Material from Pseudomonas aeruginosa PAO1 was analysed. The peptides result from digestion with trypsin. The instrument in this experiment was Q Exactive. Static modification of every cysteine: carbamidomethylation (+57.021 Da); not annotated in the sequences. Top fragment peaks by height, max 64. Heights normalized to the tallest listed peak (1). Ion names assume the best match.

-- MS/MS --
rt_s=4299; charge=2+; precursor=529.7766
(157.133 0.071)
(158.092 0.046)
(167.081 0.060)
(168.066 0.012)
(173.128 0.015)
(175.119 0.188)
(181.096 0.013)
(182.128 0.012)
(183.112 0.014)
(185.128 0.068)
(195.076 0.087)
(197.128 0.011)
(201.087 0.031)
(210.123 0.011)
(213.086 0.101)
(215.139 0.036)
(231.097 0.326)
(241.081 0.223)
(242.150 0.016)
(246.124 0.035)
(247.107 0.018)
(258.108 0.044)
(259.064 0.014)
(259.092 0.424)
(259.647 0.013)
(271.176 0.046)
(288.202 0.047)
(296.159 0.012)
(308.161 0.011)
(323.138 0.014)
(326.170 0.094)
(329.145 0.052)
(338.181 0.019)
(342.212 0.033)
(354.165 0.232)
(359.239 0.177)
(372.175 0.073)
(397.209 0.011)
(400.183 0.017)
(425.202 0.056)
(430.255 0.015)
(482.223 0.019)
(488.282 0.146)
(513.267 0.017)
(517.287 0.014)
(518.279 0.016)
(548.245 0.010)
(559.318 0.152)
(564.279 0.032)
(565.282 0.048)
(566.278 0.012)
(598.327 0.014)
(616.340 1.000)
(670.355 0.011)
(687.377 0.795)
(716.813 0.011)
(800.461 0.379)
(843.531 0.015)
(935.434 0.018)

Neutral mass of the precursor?
1057.539 Da [(m/z − 1.00728) × 2].

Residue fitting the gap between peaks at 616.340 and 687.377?
The interval measures 71.037 and matches alanine (A), residue mass 71.037.

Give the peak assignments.
157.133  internal LA-CO
158.092  y1-NH3
175.119  y1
185.128  internal LA
201.087  internal AE
231.097  a2
241.081  b2-H2O
242.150  internal LAG
258.108  internal GAE
259.092  b2
271.176  y2-NH3
288.202  y2
329.145  internal AGAE
342.212  y3-NH3
354.165  b3-H2O
359.239  y3
372.175  b3
425.202  b4-H2O
482.223  b5-H2O
488.282  y4
559.318  y5
598.327  y6-H2O
616.340  y6
670.355  y7-NH3
687.377  y7
800.461  y8

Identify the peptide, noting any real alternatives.
EELAGAEALR
Match probability: 0.99

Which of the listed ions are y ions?
y1, y2, y3, y4, y5, y6, y7 and y8.

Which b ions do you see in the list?
b2 and b3.

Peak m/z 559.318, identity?
mz=559.318; ion=y5; description=the last 5 residues (AEALR), charge 1+